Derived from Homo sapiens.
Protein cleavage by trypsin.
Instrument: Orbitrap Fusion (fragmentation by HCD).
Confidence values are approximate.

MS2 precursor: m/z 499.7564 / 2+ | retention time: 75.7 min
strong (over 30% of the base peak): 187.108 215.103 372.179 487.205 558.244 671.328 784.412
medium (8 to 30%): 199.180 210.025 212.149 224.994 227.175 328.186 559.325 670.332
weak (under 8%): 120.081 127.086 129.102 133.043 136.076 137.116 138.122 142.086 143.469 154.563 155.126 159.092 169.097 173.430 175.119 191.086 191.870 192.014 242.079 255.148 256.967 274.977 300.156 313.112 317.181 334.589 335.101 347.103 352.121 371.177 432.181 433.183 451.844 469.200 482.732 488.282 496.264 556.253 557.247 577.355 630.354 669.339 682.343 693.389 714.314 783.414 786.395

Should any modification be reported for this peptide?
Yes - carbamidomethylation on C7 and a heavy SILAC label on K9.

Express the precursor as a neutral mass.
From (m/z − 1.00728) × 2 we get 997.498 Da.

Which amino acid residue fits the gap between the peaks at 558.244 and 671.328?
The difference is 113.084, which corresponds to leucine or isoleucine (L/I), residue mass 113.084.

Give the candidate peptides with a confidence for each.
DVIIADC[+57.0215]GK[+8.0142]
ID confidence: 0.99

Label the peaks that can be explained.
- 155.126: y1+
- 212.149: y2+
- 372.179: y3+
- 487.205: y4+
- 558.244: y5+
- 671.328: y6+
- 784.412: y7+
- 215.103: b2+
- 328.186: b3+
- 137.116: y1-H2O+
- 469.200: y4-H2O+
- 187.108: a2+
- 199.180: int(II-CO)
- 227.175: int(II)
- 300.156: int(IAD)
- 347.103: int(ADC[+57.0215])
- 133.043: C(cam) immonium

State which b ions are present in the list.
b2 and b3.

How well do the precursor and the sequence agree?
Against the calculated m/z of 499.7570, the error is -1.1 ppm.

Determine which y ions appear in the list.
y1, y2, y3, y4, y5, y6 and y7.

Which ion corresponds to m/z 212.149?
Peak m/z 212.149 -> y2+: the last 2 residues (GK), charge 1+.